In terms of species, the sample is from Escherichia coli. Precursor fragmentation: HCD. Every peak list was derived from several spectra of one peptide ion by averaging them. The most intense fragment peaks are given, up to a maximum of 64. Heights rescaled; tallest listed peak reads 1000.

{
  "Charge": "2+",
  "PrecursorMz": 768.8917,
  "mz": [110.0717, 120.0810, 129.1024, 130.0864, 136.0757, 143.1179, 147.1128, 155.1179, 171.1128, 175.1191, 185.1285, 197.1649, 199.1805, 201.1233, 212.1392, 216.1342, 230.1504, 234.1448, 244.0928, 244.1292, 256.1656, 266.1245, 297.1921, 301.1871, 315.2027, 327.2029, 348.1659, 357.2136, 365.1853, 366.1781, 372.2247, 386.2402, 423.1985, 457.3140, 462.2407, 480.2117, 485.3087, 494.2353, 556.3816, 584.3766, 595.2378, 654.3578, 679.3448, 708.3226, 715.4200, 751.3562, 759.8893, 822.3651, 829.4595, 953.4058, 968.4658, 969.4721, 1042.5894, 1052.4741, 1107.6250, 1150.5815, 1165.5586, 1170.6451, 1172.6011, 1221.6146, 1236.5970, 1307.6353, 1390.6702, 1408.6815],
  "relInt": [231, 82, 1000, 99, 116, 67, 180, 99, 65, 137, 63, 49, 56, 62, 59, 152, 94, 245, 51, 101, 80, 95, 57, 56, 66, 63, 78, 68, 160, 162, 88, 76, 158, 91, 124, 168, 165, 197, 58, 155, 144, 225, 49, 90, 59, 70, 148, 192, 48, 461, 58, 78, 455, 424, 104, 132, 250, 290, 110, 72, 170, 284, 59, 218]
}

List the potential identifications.
KTAALVMNIDDMSK (confidence 0.99)

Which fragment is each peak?
- y1, 147.11
- y2, 234.14
- y3, 365.19
- y4, 480.21
- y5, 595.24
- y6, 708.32
- y7, 822.37
- y8, 953.41
- y9, 1052.47
- y10, 1165.56
- y11, 1236.60
- y12, 1307.64
- y13, 1408.68
- b2, 230.15
- b3, 301.19
- b4, 372.22
- b5, 485.31
- b6, 584.38
- b7, 715.42
- b8, 829.46
- b11, 1172.60
- b13, 1390.67
- y1-H2O, 129.10
- y1-NH3, 130.09
- y2-H2O, 216.13
- b2-H2O, 212.14
- a5, 457.31
- a6, 556.38
- p-H2O 2+, 759.89
- AL internal, 185.13
- TAA internal, 244.13
- AAL internal, 256.17
- TAAL internal, 357.21

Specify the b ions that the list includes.
b2, b3, b4, b5, b6, b7, b8, b11 and b13.

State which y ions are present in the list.
y1, y2, y3, y4, y5, y6, y7, y8, y9, y10, y11, y12 and y13.

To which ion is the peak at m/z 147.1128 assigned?
mz=147.1128; ion=y1; description=the last residue (K), charge 1+